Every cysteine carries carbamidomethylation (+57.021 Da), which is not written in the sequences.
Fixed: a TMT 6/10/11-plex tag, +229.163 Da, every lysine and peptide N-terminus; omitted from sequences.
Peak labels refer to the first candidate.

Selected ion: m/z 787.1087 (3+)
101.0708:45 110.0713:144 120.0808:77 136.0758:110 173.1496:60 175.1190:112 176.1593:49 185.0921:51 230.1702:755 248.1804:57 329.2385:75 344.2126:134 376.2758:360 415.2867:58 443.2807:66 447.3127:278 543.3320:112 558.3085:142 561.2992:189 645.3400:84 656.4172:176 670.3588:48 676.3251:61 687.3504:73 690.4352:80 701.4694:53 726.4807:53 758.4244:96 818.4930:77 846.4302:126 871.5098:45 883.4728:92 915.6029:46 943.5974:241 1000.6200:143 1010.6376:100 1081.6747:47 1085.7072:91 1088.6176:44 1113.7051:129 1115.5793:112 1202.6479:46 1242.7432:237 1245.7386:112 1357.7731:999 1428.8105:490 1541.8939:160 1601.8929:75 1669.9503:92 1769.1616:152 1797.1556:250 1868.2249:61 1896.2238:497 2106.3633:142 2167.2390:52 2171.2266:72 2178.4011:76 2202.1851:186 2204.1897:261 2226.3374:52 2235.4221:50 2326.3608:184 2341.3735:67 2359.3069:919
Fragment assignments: y1 at 376.2758; y4 at 1010.6376; y5 at 1081.6747; y9 at 1601.8929; b1 at 344.2126; b2 at 443.2807; b3 at 558.3085; b4 at 645.3400; b5 at 758.4244; b6 at 871.5098; b8 at 1115.5793; a2 at 415.2867; parent at 2359.3069; Y immonium at 136.0758; whole tag at 230.1702
Call: NVDSILEDYANYKK, very likely
Mods: only the fixed ones; Calculated monoisotopic mass: 2358.3040 Da; Error: +0.1 ppm; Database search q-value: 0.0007; Species: Homo sapiens; Order taken from the database: E7-D8, N11-K13

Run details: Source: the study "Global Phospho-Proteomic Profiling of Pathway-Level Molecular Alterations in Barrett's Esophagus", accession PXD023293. Taxon: Homo sapiens. Sample details: material: esophageal biopsy; multiplexed: Barrett's esophagus, paired adjacent normal and non-Barrett's control biopsies. Enzymatic digestion was performed using trypsin. Data acquired on Q Exactive HF-X. Note that fragments of known charge are reported as if singly charged.